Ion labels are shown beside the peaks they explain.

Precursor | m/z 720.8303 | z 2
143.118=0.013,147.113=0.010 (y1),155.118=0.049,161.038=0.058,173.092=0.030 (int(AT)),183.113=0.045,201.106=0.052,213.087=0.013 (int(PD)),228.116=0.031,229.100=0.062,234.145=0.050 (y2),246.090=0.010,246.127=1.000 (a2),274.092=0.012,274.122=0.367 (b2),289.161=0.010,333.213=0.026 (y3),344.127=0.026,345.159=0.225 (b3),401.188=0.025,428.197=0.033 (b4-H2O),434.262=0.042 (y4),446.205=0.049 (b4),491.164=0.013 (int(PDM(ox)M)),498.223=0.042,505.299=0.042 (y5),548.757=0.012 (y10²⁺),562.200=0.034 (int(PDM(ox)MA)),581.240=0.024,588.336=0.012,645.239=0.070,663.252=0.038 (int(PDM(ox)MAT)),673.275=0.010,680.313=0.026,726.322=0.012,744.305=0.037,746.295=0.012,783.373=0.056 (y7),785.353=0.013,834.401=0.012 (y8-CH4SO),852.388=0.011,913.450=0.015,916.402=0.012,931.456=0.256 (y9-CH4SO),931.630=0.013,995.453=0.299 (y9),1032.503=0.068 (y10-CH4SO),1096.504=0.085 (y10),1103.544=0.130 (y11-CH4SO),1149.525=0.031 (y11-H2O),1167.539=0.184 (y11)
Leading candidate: C(cam)IATPDM(ox)MATVSK (55%); or C(cam)IATPDMM(ox)ATVSK (40%)
These differ only in where the modification sits.
Protein: Large ribosomal subunit protein uL1 (rplA, Q6MJ04)
Position in protein: 112-124

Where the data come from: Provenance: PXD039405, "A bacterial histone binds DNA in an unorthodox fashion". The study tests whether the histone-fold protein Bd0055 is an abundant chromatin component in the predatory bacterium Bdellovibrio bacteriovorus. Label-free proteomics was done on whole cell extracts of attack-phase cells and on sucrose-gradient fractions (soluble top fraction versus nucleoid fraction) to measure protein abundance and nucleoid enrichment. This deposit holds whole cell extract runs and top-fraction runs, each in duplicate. Sample conditions: organism: Bdellovibrio bacteriovorus; material: cells; extract: whole cell extract; method: Q Exactive, HCD, 120 min gradient. Proteins were cut into peptides with trypsin. Fragmentation = HCD.